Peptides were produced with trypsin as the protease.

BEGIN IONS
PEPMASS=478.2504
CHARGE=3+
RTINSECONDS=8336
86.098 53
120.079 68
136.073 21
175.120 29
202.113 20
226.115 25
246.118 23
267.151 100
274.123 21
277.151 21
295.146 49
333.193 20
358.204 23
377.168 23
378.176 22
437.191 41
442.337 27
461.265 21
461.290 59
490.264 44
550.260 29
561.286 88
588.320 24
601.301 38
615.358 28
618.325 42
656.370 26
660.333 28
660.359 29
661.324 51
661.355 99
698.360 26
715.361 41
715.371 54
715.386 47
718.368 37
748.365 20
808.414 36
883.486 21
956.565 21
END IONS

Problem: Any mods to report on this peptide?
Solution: Affirmative: carbamidomethylation on C3.

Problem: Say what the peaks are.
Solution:
86.098: immonium L/I
136.073: immonium Y
175.120: y1+
277.151: b2+
358.204: y6++
377.168: y3+
437.191: b3+
490.264: y4+
550.260: b4+
601.301: y5-NH3+
618.325: y5+
698.360: y6-NH3+
715.371: y6+
718.368: b6+
883.486: y8+

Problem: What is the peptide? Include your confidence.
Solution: YLC(+57.02)LPAPQISDR, 0.99

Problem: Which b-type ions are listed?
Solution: b2, b3, b4 and b6.

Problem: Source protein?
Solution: Very low-density lipoprotein receptor precursor (vldlr.S, O42126), residues 718 to 729 (not unique: other genes encoding it, 1).

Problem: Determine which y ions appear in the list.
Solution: y1, y3, y4, y5, y6 and y8.

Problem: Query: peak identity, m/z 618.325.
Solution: Peak m/z 618.325 -> y5+: the last 5 residues (QISDR), charge 1+.